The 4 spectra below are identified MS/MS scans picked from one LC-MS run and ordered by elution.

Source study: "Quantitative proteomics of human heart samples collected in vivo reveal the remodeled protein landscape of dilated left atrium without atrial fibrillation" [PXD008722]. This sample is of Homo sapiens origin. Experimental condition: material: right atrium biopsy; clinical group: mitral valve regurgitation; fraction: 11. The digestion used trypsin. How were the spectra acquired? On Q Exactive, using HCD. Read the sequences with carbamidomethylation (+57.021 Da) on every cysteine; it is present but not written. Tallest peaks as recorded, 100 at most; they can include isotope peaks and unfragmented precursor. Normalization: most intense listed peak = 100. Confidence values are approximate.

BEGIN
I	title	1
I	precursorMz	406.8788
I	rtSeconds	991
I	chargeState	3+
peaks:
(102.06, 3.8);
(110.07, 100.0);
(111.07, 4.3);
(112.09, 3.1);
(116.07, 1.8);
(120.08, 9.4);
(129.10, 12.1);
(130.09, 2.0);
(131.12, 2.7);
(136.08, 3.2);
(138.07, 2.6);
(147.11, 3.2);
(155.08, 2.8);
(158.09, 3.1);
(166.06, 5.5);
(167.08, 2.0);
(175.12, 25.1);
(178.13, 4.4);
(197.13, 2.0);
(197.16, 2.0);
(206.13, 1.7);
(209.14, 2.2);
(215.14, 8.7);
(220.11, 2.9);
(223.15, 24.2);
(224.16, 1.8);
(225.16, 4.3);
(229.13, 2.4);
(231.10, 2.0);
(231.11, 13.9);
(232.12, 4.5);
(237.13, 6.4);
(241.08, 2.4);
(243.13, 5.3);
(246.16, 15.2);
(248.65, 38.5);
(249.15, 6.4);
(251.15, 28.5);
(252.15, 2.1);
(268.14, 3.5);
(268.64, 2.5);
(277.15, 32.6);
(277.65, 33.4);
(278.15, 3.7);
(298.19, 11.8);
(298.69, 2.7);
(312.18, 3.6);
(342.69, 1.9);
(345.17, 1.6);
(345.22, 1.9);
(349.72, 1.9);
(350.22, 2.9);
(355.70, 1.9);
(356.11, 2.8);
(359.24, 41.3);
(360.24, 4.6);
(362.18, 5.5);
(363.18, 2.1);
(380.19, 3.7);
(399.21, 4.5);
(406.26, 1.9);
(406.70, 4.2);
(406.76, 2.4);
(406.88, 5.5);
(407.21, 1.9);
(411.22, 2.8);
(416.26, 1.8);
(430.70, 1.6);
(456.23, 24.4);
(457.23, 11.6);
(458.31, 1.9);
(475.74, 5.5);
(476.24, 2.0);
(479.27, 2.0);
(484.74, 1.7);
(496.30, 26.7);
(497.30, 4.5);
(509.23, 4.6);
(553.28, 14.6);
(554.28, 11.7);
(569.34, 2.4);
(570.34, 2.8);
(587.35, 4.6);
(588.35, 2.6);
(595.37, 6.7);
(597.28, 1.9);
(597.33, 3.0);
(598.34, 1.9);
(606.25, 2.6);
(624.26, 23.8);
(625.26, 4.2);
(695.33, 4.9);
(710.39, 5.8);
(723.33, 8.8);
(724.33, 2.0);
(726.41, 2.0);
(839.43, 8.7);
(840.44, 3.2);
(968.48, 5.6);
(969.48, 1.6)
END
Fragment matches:
175.12: y1
246.16: y2
359.24: y3
496.30: y4
248.65: y4^2
595.37: y5
298.19: y5^2
710.39: y6
355.70: y6^2
839.43: y7
968.48: y8
484.74: y8^2
251.15: b2
380.19: b3
509.23: b4
624.26: b5
723.33: b6
430.70: b7^2
158.09: y1-NH3
229.13: y2-NH3
479.27: y4-NH3
411.22: y7-H2O^2
475.74: y8-H2O^2
362.18: b3-H2O
606.25: b5-H2O
223.15: a2
695.33: a6
406.88: parent^3
209.14: int. VH-CO
215.14: int. LE-CO
237.13: int. VH
243.13: int. LE
350.22: int. VHL
102.06: imm E
110.07: imm H
112.09: imm R-NH3
111.07: imm H M+1
224.16: a2 M+1
249.15: y4^2 M+1
252.15: b2 M+1
298.69: y5^2 M+1
360.24: y3 M+1
407.21: parent^3 M+1
476.24: y8-H2O^2 M+1
497.30: y4 M+1
625.26: b5 M+1
724.33: b6 M+1
840.44: y7 M+1
969.48: y8 M+1
Candidate peptides: {"HLEEDVHLAR": "99%"}
Mass error: -0.6 ppm; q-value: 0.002; Precursor neutral mass: 1217.615 Da

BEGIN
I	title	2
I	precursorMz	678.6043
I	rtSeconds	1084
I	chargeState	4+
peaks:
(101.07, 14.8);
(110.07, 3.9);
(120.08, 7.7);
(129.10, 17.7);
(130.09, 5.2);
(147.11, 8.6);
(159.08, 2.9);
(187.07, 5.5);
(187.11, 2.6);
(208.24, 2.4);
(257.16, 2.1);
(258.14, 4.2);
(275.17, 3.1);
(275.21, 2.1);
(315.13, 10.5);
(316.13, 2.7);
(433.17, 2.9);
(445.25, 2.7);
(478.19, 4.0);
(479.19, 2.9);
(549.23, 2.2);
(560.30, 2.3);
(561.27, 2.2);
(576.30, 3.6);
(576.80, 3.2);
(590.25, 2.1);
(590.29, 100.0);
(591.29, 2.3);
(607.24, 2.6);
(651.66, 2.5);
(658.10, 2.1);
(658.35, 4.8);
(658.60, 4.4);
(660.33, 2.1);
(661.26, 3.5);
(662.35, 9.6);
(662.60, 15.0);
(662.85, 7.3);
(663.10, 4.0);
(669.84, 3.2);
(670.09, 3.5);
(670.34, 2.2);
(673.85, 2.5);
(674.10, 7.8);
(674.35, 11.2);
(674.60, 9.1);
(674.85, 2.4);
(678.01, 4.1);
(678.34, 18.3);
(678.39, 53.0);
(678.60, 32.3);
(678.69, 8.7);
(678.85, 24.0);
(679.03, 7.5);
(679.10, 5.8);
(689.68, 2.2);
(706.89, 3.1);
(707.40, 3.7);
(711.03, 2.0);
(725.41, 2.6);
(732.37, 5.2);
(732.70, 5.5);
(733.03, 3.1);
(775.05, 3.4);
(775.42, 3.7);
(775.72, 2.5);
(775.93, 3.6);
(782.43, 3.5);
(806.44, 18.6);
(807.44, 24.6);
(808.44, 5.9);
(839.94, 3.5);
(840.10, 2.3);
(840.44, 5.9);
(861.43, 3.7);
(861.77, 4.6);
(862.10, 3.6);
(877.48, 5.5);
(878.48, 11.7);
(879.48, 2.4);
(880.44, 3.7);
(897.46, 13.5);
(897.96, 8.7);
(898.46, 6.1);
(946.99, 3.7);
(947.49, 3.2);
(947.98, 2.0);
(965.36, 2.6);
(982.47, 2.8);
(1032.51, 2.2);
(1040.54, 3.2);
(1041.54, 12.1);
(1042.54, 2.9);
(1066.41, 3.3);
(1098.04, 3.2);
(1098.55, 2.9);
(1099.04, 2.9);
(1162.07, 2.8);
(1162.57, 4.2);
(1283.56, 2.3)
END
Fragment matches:
147.11: y1
275.17: y2
706.89: y12^2
775.42: y13^2
839.94: y14^2
560.30: y14^3
897.46: y15^2
946.99: y16^2
674.35: y17^3
861.43: y22^3
1032.51: b9
651.66: b17^3
1098.04: b19^2
732.37: b19^3
1162.07: b20^2
775.05: b20^3
129.10: y1-H2O
130.09: y1-NH3
257.16: y2-H2O
258.14: y2-NH3
662.35: parent-CH4SO^4
673.85: parent-H2O^4
674.10: parent-NH3^4
670.34: int. PQTTLE
101.07: imm Q
110.07: imm H
662.60: parent-CH4SO^4 M+1
662.85: parent-CH4SO^4 M+2
663.10: parent-CH4SO^4 M+3
707.40: y12^2 M+1
732.70: b19^3 M+1
733.03: b19^3 M+2
775.93: y13^2 M+1
840.44: y14^2 M+1
861.77: y22^3 M+1
862.10: y22^3 M+2
897.96: y15^2 M+1
898.46: y15^2 M+2
947.49: y16^2 M+1
1098.55: b19^2 M+1
1099.04: b19^2 M+2
1162.57: b20^2 M+1
Candidate peptides: {"KGKQTM[+15.9949]QVDEHARPQTTLEQLQK isolated at M+1": "99%"}
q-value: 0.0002; Precursor neutral mass: 2710.388 Da (M+1 peak)

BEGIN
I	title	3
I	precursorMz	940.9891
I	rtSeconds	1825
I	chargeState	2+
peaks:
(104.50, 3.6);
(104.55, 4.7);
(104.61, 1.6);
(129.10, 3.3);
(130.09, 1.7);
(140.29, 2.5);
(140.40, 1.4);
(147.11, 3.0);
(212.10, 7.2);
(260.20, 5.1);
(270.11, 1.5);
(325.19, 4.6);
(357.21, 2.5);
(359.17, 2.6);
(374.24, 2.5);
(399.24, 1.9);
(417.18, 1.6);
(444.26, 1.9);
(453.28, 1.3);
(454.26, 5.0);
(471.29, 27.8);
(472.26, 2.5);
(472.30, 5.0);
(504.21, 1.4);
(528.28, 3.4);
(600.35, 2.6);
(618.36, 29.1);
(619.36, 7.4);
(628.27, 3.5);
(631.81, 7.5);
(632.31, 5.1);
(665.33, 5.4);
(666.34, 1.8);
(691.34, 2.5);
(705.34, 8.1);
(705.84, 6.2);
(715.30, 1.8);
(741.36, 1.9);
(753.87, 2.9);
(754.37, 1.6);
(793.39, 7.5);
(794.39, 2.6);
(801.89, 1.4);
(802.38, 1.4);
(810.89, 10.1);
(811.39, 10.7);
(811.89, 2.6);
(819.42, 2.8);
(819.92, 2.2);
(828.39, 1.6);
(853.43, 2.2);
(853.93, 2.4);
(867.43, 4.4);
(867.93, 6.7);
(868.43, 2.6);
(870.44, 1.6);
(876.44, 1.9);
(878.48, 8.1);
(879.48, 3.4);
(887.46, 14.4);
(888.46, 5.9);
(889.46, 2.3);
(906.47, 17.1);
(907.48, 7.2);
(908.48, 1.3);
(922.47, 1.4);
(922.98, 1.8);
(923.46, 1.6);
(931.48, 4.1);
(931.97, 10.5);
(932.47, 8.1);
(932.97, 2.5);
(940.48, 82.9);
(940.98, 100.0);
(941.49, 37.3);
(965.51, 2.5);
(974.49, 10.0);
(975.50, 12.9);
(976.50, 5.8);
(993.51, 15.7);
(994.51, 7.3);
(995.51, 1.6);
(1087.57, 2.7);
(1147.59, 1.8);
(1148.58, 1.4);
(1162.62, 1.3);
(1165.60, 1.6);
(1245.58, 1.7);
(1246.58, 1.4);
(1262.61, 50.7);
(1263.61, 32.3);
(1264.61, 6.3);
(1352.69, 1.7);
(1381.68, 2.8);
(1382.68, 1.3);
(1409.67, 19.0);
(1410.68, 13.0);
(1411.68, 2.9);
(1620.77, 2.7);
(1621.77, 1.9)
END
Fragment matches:
147.11: y1
260.20: y2
374.24: y3
471.29: y4
618.36: y5
887.46: y8
974.49: y9
1087.57: y10
1352.69: y12
819.42: y14^2
399.24: b3
528.28: b4
665.33: b5
793.39: b6
906.47: b7
993.51: b8
1147.59: b10
1262.61: b11
631.81: b11^2
1409.67: b12
705.34: b12^2
753.87: b13^2
1620.77: b14
810.89: b14^2
867.43: b15^2
129.10: y1-H2O
130.09: y1-NH3
357.21: y3-NH3
453.28: y4-H2O
454.26: y4-NH3
870.44: y8-NH3
975.50: b8-H2O
1245.58: b11-NH3
801.89: b14-H2O^2
878.48: a7
965.51: a8
1381.68: a12
931.48: parent-H2O^2
931.97: parent-NH3^2
940.48: parent^2
212.10: int. PN
270.11: int. PGD
325.19: int. PNL
359.17: int. FPN
417.18: int. PGDF
472.26: int. FPNL
628.27: int. PGDFPN
472.30: y4 M+1
619.36: y5 M+1
632.31: b11^2 M+1
666.34: b5 M+1
705.84: b12^2 M+1
754.37: b13^2 M+1
794.39: b6 M+1
811.39: b14^2 M+1
811.89: b14^2 M+2
819.92: y14^2 M+1
867.93: b15^2 M+1
868.43: b15^2 M+2
879.48: a7 M+1
888.46: y8 M+1
907.48: b7 M+1
908.48: b7 M+2
932.47: parent-NH3^2 M+1
932.97: parent-NH3^2 M+2
940.98: parent^2 M+1
941.49: parent^2 M+2
976.50: b8-H2O M+1
994.51: b8 M+1
995.51: b8 M+2
1148.58: b10 M+1
1246.58: b11-NH3 M+1
1263.61: b11 M+1
1264.61: b11 M+2
1382.68: a12 M+1
1410.68: b12 M+1
1411.68: b12 M+2
1621.77: b14 M+1
Candidate peptides: {"IEREHQISPGDFPNLK isolated at M+1": "99%"}
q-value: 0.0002; Precursor neutral mass: 1879.964 Da (M+1 peak)

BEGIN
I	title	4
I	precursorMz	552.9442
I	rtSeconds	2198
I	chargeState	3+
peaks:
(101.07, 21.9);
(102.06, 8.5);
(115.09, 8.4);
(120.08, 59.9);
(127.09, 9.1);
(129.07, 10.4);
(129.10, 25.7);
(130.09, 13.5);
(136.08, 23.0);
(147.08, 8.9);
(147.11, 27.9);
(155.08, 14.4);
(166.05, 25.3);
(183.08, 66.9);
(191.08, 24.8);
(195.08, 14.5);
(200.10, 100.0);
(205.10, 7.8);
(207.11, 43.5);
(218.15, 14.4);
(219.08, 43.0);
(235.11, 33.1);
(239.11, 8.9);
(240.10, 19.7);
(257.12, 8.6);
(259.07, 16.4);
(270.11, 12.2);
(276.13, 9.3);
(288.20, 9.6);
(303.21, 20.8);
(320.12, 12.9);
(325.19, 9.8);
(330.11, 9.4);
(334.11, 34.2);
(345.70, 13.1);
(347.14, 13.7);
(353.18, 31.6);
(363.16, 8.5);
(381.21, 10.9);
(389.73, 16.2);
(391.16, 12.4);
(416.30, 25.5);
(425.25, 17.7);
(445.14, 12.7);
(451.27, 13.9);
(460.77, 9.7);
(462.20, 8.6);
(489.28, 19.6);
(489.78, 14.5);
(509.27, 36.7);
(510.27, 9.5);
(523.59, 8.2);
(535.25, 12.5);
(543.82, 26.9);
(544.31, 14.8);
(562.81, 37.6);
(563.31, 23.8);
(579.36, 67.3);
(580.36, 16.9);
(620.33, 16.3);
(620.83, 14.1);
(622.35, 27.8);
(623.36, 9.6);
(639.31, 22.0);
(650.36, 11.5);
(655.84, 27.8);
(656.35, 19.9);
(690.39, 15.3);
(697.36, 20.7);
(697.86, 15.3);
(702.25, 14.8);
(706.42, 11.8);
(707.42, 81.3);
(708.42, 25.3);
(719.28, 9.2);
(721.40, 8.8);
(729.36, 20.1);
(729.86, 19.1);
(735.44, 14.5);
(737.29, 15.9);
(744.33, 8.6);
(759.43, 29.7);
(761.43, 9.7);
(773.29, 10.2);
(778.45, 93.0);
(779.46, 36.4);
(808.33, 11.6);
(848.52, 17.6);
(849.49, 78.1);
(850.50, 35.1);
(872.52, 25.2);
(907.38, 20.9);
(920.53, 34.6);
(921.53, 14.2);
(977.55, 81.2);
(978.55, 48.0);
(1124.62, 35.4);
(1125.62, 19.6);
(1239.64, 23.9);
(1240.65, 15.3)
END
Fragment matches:
147.11: y1
303.21: y2
416.30: y3
579.36: y4
707.42: y5
778.45: y6
389.73: y6^2
849.49: y7
425.25: y7^2
920.53: y8
460.77: y8^2
977.55: y9
489.28: y9^2
1124.62: y10
562.81: y10^2
1239.64: y11
620.33: y11^2
655.84: y12^2
729.36: y13^2
200.10: b2
347.14: b3
737.29: b7
808.33: b8
129.10: y1-H2O
130.09: y1-NH3
690.39: y5-NH3
345.70: y5-NH3^2
761.43: y6-NH3
697.36: y13-CH4SO^2
183.08: b2-NH3
330.11: b3-NH3
719.28: b7-H2O
744.33: b8-CH4SO
129.07: int. GA
191.08: int. M[+15.9949]A-CO
205.10: int. FG
219.08: int. M[+15.9949]A
276.13: int. FGA
320.12: int. DFG
334.11: int. M[+15.9949]AD
363.16: int. AQY
391.16: int. ADFG
101.07: imm Q
120.08: imm F
136.08: imm Y
489.78: y9^2 M+1
563.31: y10^2 M+1
580.36: y4 M+1
620.83: y11^2 M+1
656.35: y12^2 M+1
697.86: y13-CH4SO^2 M+1
708.42: y5 M+1
729.86: y13^2 M+1
779.46: y6 M+1
850.50: y7 M+1
921.53: y8 M+1
978.55: y9 M+1
1125.62: y10 M+1
1240.65: y11 M+1
Candidate peptides: {"AQM[+15.9949]ADFGAAAQYLRK": "99%"}
Mass error: +1.1 ppm; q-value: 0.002; Precursor neutral mass: 1655.811 Da